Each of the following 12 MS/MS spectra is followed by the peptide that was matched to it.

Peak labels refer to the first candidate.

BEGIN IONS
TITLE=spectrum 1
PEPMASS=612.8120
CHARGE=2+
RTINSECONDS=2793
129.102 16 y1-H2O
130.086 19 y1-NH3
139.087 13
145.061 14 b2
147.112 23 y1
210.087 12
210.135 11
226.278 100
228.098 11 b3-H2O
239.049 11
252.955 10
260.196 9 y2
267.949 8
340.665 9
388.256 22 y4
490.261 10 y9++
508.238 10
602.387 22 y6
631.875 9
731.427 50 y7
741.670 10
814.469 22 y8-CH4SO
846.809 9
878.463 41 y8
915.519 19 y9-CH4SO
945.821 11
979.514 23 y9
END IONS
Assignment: GSTTM(+15.99)ETLGALK, probability 99%
Molecular formula: C50H89N13O20S
Calculated monoisotopic mass: 1223.6068 Da

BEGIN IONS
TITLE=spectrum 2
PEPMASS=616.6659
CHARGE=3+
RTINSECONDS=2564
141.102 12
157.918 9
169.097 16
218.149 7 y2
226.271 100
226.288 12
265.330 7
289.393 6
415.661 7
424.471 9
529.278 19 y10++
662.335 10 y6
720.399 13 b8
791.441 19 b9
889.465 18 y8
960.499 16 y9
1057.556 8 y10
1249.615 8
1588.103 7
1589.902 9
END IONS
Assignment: SPAKPAPAAPANLDTEVAK, probability 90%
Molecular formula: C81H134N22O27
Calculated monoisotopic mass: 1846.9789 Da

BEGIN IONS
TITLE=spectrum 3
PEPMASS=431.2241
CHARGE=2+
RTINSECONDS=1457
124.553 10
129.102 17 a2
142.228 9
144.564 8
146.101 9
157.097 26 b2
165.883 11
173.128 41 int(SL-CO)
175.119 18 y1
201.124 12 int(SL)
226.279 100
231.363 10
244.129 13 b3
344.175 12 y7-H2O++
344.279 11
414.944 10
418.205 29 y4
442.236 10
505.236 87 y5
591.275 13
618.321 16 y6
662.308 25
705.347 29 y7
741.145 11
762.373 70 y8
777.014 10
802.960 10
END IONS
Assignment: VGSLSGGER, probability 99%
Molecular formula: C34H60N12O14
Calculated monoisotopic mass: 860.4352 Da

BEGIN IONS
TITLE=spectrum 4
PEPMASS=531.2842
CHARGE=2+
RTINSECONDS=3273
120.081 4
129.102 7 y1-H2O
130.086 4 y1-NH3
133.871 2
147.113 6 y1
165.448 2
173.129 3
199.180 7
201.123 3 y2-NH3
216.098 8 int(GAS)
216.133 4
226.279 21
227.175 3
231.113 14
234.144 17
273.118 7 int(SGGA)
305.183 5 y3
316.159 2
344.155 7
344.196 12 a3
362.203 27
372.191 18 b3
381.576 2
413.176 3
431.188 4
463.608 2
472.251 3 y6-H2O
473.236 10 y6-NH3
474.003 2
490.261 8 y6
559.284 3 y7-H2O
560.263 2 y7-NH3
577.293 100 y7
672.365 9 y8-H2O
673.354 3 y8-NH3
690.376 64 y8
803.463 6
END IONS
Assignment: KENLSGGASAK, probability 98%
Molecular formula: C43H76N14O17
Calculated monoisotopic mass: 1060.5513 Da

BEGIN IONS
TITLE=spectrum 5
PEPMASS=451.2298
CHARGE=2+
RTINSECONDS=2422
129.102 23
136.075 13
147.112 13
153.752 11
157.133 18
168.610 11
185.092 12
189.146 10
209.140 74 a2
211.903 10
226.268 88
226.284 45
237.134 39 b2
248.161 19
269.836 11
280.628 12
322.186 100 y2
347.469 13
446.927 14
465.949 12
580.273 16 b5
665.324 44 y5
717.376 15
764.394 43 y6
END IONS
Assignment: HVLDDFR, probability 95%
Molecular formula: C40H60N12O12
Calculated monoisotopic mass: 900.4454 Da

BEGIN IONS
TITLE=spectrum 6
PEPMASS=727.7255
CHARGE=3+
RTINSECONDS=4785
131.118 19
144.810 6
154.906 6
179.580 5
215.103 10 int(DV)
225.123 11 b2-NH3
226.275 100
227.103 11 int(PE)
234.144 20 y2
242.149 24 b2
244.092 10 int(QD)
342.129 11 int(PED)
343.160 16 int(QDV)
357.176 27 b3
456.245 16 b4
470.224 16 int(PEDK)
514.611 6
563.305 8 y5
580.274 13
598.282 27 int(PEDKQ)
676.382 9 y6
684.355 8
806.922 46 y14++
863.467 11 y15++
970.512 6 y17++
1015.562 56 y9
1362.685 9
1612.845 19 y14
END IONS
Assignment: IQDVIPEDKQPELLDTISK, probability 90%
Molecular formula: C96H161N23O34
Calculated monoisotopic mass: 2180.1576 Da

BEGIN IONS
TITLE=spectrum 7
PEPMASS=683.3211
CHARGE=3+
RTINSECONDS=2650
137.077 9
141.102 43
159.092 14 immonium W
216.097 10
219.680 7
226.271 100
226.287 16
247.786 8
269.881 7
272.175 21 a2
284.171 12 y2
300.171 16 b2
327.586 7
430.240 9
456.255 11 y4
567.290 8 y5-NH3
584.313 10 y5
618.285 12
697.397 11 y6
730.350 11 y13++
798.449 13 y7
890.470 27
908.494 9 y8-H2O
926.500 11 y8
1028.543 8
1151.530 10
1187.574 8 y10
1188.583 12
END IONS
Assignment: IWDSSSGQC(+57.02)TQTLQTAHK, probability 99%
Molecular formula: C85H134N26O31S
Calculated monoisotopic mass: 2046.9429 Da

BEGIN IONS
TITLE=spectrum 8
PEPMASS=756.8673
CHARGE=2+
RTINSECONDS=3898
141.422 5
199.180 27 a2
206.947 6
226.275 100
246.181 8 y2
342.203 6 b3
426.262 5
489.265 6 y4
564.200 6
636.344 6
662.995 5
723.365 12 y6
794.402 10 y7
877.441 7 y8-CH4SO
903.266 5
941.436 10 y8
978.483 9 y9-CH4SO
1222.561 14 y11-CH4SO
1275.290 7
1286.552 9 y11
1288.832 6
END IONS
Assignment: LIDETM(+15.99)ASFQDVK, probability 99%
Molecular formula: C65H105N15O24S
Calculated monoisotopic mass: 1511.7178 Da

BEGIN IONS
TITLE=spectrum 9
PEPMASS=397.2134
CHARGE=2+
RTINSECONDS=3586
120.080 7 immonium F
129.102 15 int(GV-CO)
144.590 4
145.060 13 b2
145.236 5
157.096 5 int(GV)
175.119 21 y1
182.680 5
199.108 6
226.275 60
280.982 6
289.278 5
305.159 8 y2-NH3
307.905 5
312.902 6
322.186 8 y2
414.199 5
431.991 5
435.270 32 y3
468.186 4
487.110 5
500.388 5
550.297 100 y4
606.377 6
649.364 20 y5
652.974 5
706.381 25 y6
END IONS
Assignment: SGVDIFR, probability 99%
Molecular formula: C35H56N10O11
Calculated monoisotopic mass: 792.4130 Da

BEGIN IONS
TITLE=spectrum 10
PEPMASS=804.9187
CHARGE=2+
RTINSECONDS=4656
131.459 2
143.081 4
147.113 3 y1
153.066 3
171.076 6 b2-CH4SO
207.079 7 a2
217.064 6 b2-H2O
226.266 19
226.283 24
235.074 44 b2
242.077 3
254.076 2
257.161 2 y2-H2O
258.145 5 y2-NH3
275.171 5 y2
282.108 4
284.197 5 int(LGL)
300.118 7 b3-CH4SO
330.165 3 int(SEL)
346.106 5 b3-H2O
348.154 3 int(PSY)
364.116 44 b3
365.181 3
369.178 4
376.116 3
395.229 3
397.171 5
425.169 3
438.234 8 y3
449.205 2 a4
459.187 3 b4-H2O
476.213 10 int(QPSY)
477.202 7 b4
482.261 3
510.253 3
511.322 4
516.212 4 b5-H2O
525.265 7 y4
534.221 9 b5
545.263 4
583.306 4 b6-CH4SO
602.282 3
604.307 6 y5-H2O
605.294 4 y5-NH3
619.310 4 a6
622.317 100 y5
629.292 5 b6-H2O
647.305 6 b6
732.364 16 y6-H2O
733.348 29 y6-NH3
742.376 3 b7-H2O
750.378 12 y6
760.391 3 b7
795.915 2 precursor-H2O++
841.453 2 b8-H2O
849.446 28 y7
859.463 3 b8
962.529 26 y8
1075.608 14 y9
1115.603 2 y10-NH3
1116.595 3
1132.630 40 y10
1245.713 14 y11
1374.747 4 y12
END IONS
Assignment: M(+15.99)SELGLLVQPSYQK, probability 99%
Molecular formula: C71H117N17O23S
Calculated monoisotopic mass: 1607.8229 Da

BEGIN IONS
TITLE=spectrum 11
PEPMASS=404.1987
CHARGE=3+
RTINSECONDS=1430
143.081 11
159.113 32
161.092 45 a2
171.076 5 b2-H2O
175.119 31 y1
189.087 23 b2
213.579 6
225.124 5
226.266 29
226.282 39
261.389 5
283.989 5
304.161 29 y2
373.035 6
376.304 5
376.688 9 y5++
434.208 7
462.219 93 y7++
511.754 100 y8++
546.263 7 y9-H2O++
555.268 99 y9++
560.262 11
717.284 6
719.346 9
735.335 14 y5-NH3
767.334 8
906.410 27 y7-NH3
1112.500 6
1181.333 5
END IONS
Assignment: TSVGNYREER, probability 99%
Molecular formula: C49H79N17O19
Calculated monoisotopic mass: 1209.5738 Da

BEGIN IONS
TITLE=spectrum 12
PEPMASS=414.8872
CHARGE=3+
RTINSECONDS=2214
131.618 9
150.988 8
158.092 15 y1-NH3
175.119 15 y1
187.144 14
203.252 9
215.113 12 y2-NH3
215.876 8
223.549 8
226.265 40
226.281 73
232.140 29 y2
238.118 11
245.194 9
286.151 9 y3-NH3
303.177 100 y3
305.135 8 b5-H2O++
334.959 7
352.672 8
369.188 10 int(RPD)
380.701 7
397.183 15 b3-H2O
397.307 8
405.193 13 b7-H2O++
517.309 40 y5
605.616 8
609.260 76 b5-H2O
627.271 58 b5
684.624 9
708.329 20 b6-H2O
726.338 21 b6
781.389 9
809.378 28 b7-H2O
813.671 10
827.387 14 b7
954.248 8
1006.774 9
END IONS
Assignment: EERPDVTLAGR, probability 99%
Molecular formula: C51H87N17O19
Calculated monoisotopic mass: 1241.6364 Da

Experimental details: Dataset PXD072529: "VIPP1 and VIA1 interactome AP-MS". Organisms in this study: Synechocystis sp. PCC 6803 and Chlamydomonas reinhardtii. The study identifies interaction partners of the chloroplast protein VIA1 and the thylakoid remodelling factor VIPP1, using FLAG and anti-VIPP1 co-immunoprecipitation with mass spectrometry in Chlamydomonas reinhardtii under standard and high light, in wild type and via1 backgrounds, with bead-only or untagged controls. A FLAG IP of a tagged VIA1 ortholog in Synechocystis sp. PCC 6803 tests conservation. Experimental condition: extract: co-immunoprecipitation eluate, in-gel trypsin digest. For digestion, trypsin was used. The peptide ions were fragmented by HCD.